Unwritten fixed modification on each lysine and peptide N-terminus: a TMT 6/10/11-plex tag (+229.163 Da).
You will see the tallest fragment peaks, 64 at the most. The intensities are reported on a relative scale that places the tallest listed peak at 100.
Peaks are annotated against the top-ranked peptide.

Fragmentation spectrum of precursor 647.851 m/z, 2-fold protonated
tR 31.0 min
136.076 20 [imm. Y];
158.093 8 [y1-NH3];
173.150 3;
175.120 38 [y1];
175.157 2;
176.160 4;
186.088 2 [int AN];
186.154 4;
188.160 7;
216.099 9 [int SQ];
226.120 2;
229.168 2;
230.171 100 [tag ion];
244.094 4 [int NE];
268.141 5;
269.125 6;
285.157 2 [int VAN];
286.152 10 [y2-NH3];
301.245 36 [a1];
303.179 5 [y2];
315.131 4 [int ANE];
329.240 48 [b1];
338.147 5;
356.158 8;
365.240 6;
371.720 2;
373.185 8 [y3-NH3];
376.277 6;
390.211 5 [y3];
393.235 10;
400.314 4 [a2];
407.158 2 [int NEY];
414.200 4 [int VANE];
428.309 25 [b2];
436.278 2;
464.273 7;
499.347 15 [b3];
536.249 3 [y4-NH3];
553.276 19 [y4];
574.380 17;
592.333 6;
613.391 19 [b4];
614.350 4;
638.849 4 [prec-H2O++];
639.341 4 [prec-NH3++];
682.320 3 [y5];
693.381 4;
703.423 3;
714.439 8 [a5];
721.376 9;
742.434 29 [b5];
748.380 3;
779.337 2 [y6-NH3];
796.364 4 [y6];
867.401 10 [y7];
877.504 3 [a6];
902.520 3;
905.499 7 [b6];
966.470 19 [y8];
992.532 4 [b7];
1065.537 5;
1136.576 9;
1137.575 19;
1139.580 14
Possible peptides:
1. VVANEYSQR, 0.99
Modifications: only the fixed ones
Molecular formula: C53[13C]4H92N15[15N]O18
Calculated monoisotopic mass: 1293.6880 Da
Order not shown by the fragments: none
Looks chimeric with: YAQEPTK/2 at m/z 647.88, with y1 376.277, b2 464.273, y3 574.380, b3 592.333, y4 703.423, b4 721.376, y6 902.520

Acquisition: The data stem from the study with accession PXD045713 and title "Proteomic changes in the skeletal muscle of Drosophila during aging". Sample from Drosophila melanogaster. Conditions of this sample: run type: fraction series; strain: w1118; material: thorax (skeletal muscle), male; mixed conditions: age 1 week and 8 weeks; fraction: 14. Digestion was done with trypsin. Which instrument and fragmentation? Orbitrap Fusion and HCD.